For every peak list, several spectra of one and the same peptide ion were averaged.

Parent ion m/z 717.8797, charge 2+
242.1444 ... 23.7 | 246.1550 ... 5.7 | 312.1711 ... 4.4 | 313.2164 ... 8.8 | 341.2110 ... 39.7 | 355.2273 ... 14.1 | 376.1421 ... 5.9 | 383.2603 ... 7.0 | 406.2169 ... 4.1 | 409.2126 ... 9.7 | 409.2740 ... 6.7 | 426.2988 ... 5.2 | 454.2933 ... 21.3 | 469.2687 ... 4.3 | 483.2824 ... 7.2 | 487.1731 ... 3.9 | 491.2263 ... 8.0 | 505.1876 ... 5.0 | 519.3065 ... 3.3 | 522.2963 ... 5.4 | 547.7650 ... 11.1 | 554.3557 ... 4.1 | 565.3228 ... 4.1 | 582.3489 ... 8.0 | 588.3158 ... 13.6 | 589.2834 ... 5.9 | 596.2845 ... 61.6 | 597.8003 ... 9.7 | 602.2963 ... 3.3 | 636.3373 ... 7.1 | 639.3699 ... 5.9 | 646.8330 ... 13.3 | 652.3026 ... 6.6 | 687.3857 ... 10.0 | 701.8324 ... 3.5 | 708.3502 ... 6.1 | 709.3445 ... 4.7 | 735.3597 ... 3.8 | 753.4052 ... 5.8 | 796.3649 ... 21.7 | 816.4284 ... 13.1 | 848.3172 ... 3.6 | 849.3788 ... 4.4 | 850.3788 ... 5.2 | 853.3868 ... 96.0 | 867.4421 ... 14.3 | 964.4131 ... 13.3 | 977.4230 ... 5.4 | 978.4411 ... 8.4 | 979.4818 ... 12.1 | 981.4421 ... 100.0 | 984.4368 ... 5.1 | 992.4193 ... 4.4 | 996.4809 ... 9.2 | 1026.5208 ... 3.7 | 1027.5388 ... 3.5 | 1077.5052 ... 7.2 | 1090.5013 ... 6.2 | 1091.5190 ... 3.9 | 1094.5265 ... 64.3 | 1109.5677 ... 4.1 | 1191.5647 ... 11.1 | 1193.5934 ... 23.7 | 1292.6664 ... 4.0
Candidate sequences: {"AAVVLQGC[Carbamidomethyl]NLYAR": 0.99}
Elemental formula: C62H103N19O18S | Calculated monoisotopic mass: 1433.7449 Da | Share of listed intensity explained: 63% | Order not fixed by the main ion series: A12-R13
Peak labels:
mz,ion
246.1550,y2+
409.2126,y3+
522.2963,y4+
636.3373,y5+
796.3649,y6+
853.3868,y7+
981.4421,y8+
491.2263,y8++
1094.5265,y9+
547.7650,y9++
1193.5934,y10+
1292.6664,y11+
646.8330,y11++
242.1444,b3+
341.2110,b4+
454.2933,b5+
582.3489,b6+
639.3699,b7+
1026.5208,b10+
964.4131,y8-NH3+
1077.5052,y9-NH3+
565.3228,b6-NH3+
313.2164,a4+
426.2988,a5+
554.3557,a6+
383.2603,int. AVVL
1027.5388,b10+ 13C

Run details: Material from Zea mays was analysed. Fragmentation: CID.